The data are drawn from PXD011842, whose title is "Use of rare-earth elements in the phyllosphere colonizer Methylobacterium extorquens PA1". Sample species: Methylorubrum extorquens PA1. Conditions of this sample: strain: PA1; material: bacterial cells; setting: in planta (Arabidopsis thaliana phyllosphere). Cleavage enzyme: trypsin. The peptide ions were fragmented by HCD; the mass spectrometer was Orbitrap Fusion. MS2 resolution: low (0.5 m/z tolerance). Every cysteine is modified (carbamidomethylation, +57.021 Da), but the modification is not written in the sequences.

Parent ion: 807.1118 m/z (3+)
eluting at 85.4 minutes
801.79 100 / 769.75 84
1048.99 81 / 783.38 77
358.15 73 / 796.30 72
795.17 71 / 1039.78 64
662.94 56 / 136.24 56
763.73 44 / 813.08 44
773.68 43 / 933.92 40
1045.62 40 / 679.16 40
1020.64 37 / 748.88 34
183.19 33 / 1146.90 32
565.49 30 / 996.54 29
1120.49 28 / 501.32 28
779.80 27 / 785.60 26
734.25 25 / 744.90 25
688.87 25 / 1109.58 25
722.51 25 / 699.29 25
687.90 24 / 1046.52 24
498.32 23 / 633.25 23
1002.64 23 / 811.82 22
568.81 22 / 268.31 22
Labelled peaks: a2 at 183.19; y4 at 358.15; y5-17 at 501.32; b12^2 at 568.81; y12-18^2 at 633.25; b14^2 at 687.90; y13^2 at 699.29; b15^2 at 744.90; y23^3 at 769.75; y16^2 at 813.08; y10 at 1045.62; y10+i at 1046.52; y21^2 at 1048.99; y11 at 1146.90
Best candidate: IPLGPFVAGLGNHTIVTTLCPGGK
Estimated confidence: 0.90
Modified residues: only the fixed ones; Theoretical neutral mass: 2418.3093 Da; Explained intensity: 34%; Backbone bonds with an ion: 9 of 23; Residues the ladder does not order: P2-L3, G4-A8, G9-G11, V16-C20, P21-K24